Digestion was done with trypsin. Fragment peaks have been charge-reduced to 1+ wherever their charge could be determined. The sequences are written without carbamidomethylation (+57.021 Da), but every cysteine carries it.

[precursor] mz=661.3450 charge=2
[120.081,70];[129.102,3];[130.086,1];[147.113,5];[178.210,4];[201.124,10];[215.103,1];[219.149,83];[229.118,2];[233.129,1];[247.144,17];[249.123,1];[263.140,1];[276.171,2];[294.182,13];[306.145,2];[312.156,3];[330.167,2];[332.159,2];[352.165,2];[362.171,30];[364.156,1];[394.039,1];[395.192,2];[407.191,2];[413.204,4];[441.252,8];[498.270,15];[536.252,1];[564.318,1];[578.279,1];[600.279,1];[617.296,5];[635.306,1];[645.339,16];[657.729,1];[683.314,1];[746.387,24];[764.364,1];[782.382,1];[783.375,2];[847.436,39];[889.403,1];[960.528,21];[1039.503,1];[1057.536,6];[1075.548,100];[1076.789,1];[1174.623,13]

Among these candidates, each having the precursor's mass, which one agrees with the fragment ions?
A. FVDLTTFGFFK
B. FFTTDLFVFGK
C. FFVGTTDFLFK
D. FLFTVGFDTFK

A, i.e. FVDLTTFGFFK.

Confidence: almost certain
Peak identities:
120.081,Imm-F
129.102,y1-H2O
130.086,y1-NH3
147.113,y1
201.124,int. DL-CO
215.103,int. VD
219.149,a2
229.118,int. DL
247.144,b2
249.123,int. TF
276.171,y2-H2O
294.182,y2
306.145,int. TFG
312.156,int. DLT-H2O
330.167,int. DLT
352.165,int. FGF
362.171,b3
407.191,int. TTFG
441.252,y3
498.270,y4
645.339,y5
746.387,y6
847.436,y7
960.528,y8
1057.536,y9-H2O
1075.548,y9
1174.623,y10